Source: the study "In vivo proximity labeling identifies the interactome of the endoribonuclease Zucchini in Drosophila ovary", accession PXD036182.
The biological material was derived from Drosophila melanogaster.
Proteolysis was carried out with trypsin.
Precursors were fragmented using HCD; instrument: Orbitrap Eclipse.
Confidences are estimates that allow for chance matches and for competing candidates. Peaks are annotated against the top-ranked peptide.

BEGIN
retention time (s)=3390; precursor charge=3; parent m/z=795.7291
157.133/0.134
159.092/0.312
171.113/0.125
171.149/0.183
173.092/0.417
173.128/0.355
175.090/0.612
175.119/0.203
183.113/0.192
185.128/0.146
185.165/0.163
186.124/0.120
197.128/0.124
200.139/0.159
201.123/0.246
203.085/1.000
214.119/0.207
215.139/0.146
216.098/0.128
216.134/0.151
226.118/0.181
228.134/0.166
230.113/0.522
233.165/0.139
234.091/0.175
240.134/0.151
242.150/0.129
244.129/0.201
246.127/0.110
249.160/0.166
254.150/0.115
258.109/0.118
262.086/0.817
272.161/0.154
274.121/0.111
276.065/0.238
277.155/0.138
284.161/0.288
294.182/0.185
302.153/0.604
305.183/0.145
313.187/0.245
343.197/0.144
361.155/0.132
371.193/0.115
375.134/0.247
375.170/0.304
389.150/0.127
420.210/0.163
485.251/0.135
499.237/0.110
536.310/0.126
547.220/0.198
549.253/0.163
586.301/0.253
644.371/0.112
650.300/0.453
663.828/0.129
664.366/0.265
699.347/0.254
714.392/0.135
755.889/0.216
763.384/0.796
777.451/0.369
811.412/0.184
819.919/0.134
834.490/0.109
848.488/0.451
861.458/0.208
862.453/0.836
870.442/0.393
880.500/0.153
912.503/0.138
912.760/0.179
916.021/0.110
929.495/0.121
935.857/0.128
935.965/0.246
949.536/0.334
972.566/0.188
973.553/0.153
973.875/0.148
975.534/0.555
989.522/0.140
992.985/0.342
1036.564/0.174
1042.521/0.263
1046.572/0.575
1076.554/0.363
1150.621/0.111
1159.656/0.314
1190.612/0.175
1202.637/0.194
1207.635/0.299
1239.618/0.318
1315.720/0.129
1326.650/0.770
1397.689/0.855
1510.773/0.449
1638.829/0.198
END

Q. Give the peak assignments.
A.
175.090,a2
175.119,y1
203.085,b2
254.150,internal-LAS-H2O
272.161,internal-LAS
302.153,b3
313.187,internal-VVN
343.197,internal-TQL
361.155,internal-MTQ
485.251,y3
586.301,y4
663.828,y10++
699.347,y11++
714.392,y5
755.889,y12++
811.412,y13-NH3++
819.919,y13++
861.458,y6
870.442,y14++
935.965,y15++
989.522,y7
992.985,y16++
1042.521,y17++
1076.554,y8
1239.618,y9
1326.650,y10
1397.689,y11
1510.773,y12
1638.829,y13

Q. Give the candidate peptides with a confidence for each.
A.
#1 AMVVNMTQLASYSQFKTYFR, firm
Probably co-isolated: TC[Carbamidomethyl]LYLTQKELNKSALEKLAIVLTEDSAK/4 at m/z 795.69, with b2 262.086, y3 305.183, b3 375.170, y4 420.210, y5 549.253, y6 650.300, y7 763.384, y8 862.453, y9 975.534, y10 1046.572, y11 1159.656